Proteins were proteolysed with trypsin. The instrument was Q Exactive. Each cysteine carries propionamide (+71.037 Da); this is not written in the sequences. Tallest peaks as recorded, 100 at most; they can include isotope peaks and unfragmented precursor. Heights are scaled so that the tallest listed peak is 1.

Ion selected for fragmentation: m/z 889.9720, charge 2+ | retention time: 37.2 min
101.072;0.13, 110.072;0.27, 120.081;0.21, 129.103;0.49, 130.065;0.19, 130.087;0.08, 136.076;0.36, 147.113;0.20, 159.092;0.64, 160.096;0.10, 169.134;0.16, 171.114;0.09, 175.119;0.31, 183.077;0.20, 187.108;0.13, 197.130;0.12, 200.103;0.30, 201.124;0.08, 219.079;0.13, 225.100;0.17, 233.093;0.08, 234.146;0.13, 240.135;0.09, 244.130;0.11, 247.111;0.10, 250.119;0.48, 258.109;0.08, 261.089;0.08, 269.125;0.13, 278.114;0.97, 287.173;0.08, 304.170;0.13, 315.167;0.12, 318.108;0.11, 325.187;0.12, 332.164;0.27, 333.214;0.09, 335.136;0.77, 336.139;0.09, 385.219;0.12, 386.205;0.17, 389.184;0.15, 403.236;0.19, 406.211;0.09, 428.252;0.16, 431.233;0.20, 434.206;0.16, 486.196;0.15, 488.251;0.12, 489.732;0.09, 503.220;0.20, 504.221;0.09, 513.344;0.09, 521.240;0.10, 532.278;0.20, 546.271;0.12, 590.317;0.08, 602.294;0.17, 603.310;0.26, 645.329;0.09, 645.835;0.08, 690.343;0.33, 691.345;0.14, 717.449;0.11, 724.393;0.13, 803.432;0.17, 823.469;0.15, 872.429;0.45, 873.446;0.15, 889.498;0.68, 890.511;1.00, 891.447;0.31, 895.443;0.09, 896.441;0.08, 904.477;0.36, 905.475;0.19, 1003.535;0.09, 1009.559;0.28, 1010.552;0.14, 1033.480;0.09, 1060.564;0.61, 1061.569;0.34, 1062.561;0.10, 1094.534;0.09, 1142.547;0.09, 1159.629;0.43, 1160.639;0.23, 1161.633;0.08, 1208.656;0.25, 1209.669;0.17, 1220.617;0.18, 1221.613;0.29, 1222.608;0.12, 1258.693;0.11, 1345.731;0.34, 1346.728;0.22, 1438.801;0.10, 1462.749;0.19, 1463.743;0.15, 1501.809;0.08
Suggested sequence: NYGVSVVGVTISAEQQK (0.99)
Monoisotopic mass: 1777.9210 Da
Cleavages seen: 14 of 16
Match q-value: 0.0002
Precursor neutral mass: 1777.929 Da
Order not shown by the fragments: N1-Y2
Marked peaks: b(2) at 278.114, b(3) at 335.136, y(10) at 1060.564, y(1)-H2O at 129.103, a(2) at 250.119, y(11) at 1159.629, y(8) at 904.477, Y immonium at 136.076, y(10)+i at 1061.569, y(13) at 1345.731, y(6) at 690.343, y(5) at 603.310, y(11)+i at 1160.639, y(13)+i at 1346.728, y(1) at 147.113, y(4) at 532.278, b(5)-H2O at 503.220, y(8)+i at 905.475, y(3) at 403.236, y(3)-NH3 at 386.205, b(6)-H2O at 602.294, y(7) at 803.432, b(4) at 434.206, y(6)+i at 691.345, internal VS at 187.108, Q immonium at 101.072, y(3)-H2O at 385.219, y(12) at 1258.693, internal GVS at 244.130, b(3)-NH3 at 318.108, b(5) at 521.240, b(5)-H2O+i at 504.221, a(4) at 406.211, y(9) at 1003.535, b(3)+i at 336.139, internal VT at 201.124, internal EQ at 258.109, y(1)-NH3 at 130.087, b(2)-NH3 at 261.089, y(11)+2i at 1161.633, y(15) at 1501.809